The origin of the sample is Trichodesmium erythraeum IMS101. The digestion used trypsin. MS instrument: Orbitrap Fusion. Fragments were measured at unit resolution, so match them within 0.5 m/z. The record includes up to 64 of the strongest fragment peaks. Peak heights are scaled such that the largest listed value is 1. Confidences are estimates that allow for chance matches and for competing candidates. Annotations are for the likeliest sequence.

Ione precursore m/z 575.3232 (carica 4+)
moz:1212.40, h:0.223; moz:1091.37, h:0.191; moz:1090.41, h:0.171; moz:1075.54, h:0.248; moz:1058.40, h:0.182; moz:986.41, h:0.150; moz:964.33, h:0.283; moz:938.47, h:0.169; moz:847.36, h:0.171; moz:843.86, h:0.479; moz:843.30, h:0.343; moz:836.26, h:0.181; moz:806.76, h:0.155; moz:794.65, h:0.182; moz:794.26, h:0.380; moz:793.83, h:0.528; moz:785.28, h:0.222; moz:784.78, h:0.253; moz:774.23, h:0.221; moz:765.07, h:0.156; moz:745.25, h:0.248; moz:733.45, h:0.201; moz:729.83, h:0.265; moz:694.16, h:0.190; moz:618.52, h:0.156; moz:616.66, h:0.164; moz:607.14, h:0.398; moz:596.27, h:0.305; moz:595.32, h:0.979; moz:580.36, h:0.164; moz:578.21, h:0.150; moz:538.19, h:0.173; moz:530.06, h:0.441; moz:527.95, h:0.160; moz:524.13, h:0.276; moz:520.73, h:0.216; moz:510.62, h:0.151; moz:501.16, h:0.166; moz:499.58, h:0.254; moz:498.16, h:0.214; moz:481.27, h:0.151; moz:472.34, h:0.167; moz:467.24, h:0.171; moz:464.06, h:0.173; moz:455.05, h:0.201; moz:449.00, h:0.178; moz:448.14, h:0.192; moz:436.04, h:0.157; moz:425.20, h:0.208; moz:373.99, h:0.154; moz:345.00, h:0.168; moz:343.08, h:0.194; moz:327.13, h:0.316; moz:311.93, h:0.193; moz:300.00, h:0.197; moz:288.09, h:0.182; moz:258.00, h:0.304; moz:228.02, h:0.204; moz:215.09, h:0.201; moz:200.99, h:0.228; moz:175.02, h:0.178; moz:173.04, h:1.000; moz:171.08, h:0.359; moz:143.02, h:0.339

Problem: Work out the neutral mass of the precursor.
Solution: By the relation M = (m/z − 1.00728) × 4, M is 2297.264 Da.

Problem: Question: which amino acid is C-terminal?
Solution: Arginine, i.e. R.

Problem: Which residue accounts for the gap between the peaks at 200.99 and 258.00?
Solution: The residue mass of glycine (G) is 57.02, which matches the gap of 57.01.

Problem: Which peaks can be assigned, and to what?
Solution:
y1 +R 175.02
y2 +L 288.09
y4 +PI 498.16
y5 +P 595.32
y9 1075.54
y9(2+) 538.19
y10 +H 1212.40
y10(2+) 607.14
y12(2+) +VF 729.83
y14(2+) +GA 793.83
y15(2+) +V 843.86
y17(2+) +EL 964.33
b2 +SL 200.99
b3 +G 258.00
y5-17 578.21
a2 173.04
a4 343.08
y5 M+1 596.27

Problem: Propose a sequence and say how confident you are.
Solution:
#1 SLGLELVGAVFHTNQHPPILR (99%)

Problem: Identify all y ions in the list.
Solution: y1, y2, y4, y5, y9, y10, y12, y14, y15 and y17.

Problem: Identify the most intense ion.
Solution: m/z 173.04 = a2; the first 2 residues (SL), charge 1+, minus CO.

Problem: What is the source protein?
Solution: Ribosome maturation factor RimP (rimP, Q10XM0), residues 19 to 39.

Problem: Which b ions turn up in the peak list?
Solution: b2 and b3.